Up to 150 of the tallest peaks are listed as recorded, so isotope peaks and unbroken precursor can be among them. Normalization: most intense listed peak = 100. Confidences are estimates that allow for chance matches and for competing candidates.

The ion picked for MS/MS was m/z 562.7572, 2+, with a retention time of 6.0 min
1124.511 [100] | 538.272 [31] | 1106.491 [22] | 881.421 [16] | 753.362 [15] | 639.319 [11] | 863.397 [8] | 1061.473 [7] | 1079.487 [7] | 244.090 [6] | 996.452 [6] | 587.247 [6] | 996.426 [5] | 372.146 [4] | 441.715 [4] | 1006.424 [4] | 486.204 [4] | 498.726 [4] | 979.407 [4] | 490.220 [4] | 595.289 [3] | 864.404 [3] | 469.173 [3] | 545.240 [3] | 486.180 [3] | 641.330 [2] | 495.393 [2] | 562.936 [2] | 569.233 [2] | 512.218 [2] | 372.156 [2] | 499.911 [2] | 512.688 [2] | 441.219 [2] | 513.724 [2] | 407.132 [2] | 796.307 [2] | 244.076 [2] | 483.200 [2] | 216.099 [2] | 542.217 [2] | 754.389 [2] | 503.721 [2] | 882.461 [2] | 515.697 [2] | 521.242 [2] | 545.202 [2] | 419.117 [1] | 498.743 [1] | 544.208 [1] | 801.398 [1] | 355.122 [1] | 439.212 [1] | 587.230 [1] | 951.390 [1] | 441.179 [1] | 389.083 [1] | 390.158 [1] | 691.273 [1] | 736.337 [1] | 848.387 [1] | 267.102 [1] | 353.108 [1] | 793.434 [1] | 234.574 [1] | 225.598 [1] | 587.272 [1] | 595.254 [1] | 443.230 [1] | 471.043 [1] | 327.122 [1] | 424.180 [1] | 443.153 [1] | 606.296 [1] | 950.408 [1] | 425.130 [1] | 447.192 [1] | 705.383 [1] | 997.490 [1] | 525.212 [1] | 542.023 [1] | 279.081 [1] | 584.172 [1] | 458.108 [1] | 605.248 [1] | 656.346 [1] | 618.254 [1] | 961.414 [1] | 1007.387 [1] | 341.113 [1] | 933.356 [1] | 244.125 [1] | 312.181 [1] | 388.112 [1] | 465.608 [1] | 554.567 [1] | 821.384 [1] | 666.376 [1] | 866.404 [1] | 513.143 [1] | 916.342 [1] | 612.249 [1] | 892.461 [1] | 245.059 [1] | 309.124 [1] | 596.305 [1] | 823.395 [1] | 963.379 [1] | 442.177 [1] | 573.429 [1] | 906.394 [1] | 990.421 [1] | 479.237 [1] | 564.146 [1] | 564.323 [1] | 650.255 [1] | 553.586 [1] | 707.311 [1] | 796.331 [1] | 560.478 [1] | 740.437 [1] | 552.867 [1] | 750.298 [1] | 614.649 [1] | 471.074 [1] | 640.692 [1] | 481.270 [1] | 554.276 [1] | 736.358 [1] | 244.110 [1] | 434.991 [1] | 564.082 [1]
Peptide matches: {"[Carbamidomethyl]-ADQNTPEHR": "80%"}
Precursor neutral mass: 1123.500 Da
Peaks accounted for: y2 312.181, y3 441.219, y4 538.272, y5 639.319, y6 753.362, y7 881.421, y8 996.452, y8^2 498.726, b2 244.090, b3 372.156, b4 486.204, b5 587.247, b8 950.408, y4-NH3 521.242, y6-NH3 736.337, y7-H2O 863.397, y8-NH3 979.407, y8-NH3^2 490.220, b3-NH3 355.122, b4-NH3 469.173, b5-H2O 569.233, b7-NH3 796.307, b8-NH3 933.356, a2 216.099, prec 1124.511, y7-H2O 13C 864.404

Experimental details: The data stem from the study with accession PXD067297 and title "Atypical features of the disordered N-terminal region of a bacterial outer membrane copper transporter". Species sampled: Caulobacter vibrioides NA1000. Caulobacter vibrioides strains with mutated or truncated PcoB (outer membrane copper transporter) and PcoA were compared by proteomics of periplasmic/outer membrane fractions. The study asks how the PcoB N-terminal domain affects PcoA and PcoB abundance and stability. The sample: strain: NA1000; medium: PYE. The proteins were cleaved with trypsin. Source instrument: timsTOF Pro.